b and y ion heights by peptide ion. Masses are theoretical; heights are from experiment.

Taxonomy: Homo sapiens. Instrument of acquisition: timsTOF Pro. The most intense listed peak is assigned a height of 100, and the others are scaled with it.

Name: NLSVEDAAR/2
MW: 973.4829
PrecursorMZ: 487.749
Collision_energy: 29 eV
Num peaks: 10
228.134 6 b2
246.156 8 y2
315.166 7 b3
317.193 3 y3
432.220 10 y4
561.263 38 y5
660.331 27 y6
729.341 9 b7
747.363 100 y7
860.447 9 y8

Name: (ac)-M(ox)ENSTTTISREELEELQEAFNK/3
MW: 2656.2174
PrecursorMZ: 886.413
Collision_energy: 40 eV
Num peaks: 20
319.096 82 b2
433.139 74 b3
479.261 67 y4
520.171 50 b4
608.304 76 y5
736.362 85 y6
817.905 74 y13^2
849.446 50 y7
861.421 41 y14^2
917.963 73 y15^2
961.438 62 b16^2
968.487 73 y16^2
978.489 58 y8
1019.010 73 y17^2
1069.534 38 y18^2
1107.532 29 y9
1113.050 71 y19^2
1170.072 100 y20^2
1220.616 45 y10
1234.593 38 y21^2

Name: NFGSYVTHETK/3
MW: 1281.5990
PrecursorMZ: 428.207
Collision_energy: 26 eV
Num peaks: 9
248.160 53 y2
308.158 57 y5^2
319.140 28 b3
511.251 20 y9^2
514.262 100 y4
615.310 88 y5
714.378 44 y6
877.441 35 y7
1021.495 30 y9

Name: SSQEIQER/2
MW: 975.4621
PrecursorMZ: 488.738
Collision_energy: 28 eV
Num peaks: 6
432.220 52 y3
545.304 39 y4
673.315 11 b6
674.347 35 y5
802.405 100 y6
889.437 28 y7

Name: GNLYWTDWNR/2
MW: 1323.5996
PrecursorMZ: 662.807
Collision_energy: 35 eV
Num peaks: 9
475.241 50 y3
590.268 34 y4
634.298 36 b5
691.316 96 y5
735.346 3 b6
850.373 26 b7
877.395 100 y6
1040.458 49 y7
1153.542 55 y8

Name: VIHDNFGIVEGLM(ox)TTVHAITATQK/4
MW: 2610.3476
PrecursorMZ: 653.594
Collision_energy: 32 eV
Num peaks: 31
275.171 44 y2
350.219 36 b3
376.219 17 y3
392.193 31 b7^2
435.246 39 y8^2
447.256 22 y4
448.735 21 b8^2
465.246 28 b4
484.780 30 y9^2
535.304 9 y10^2
548.304 23 y5
579.289 47 b5
585.828 27 y11^2
659.345 47 y12^2
661.388 17 y6
726.357 55 b6
732.425 48 y7
744.398 26 y14^2
783.378 100 b7
808.919 54 y15^2
858.453 25 y16^2
869.484 14 y8
896.462 27 b8
943.506 28 y18^2
968.552 22 y9
995.531 24 b9
1069.600 20 y10
1124.573 14 b10
1170.648 17 y11
1181.595 31 b11
1317.683 6 y12

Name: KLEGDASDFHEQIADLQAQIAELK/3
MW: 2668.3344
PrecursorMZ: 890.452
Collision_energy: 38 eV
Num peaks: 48
242.186 28 b2
260.197 17 y2
371.229 78 b3
389.239 19 y3
460.277 23 y4
482.225 24 b9^2
543.277 17 b5
550.754 70 b10^2
573.361 39 y5
614.314 25 b6
615.275 81 b11^2
656.877 26 y12^2
679.305 94 b12^2
701.346 7 b7
701.419 71 y6
720.906 19 y13^2
735.847 100 b13^2
771.365 82 b14^2
772.456 18 y7
785.428 24 y14^2
816.373 74 b8
828.879 76 b15^2
853.957 21 y15^2
885.421 18 b16^2
900.515 75 y8
927.491 79 y16^2
949.450 48 b17^2
963.442 22 b9
984.969 20 b18^2
985.005 14 y17^2
1013.599 47 y9
1028.521 63 y18^2
1048.998 40 b19^2
1064.039 50 y19^2
1100.501 31 b10
1105.540 46 b20^2
1121.553 11 y20^2
1128.626 63 y10
1141.058 30 b21^2
1150.064 26 y21^2
1199.663 58 y11
1205.580 51 b22^2
1214.585 35 y22^2
1229.543 16 b11
1262.122 17 b23^2
1271.127 38 y23^2
1312.747 29 y12
1440.806 14 y13